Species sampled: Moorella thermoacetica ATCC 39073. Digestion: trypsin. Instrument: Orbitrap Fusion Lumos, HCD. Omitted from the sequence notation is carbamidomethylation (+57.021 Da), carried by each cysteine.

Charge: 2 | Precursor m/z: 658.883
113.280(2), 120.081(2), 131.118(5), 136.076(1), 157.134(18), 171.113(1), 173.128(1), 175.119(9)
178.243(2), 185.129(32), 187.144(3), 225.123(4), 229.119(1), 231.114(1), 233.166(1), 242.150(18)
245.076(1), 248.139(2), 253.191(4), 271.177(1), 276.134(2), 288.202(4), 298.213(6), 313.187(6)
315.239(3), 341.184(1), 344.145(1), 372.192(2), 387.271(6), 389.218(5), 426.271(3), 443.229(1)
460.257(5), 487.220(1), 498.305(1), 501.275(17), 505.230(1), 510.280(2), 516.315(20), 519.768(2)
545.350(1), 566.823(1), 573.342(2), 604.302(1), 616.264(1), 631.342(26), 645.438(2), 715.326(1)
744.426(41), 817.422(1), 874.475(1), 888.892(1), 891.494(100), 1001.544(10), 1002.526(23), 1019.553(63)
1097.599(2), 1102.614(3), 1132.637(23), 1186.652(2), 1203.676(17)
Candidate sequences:
1. IAIQFLDEVIR	99%
Molecular formula: C61H101N15O17; Calculated mass: 1315.7500 Da; Bonds covered: 10 of 10; Order not fixed by the main ion series: none
Assignments: 175.119 (y1) | 288.202 (y2) | 387.271 (y3) | 516.315 (y4) | 631.342 (y5) | 744.426 (y6) | 891.494 (y7) | 1019.553 (y8) | 510.280 (y8^2+) | 1132.637 (y9) | 566.823 (y9^2+) | 1203.676 (y10) | 185.129 (b2) | 298.213 (b3) | 426.271 (b4) | 573.342 (b5) | 271.177 (y2-NH3) | 498.305 (y4-H2O) | 874.475 (y7-NH3) | 1001.544 (y8-H2O) | 1002.526 (y8-NH3) | 501.275 (y8-H2O^2+) | 1186.652 (y10-NH3) | 157.134 (a2) | 229.119 (internal LD) | 242.150 (internal IQ) | 245.076 (internal DE) | 248.139 (internal QF-CO) | 276.134 (internal QF) | 313.187 (internal AIQ) | 344.145 (internal DEV) | 389.218 (internal IQF) | 460.257 (internal AIQF) | 505.230 (internal FLDE) | 120.081 (imm. F)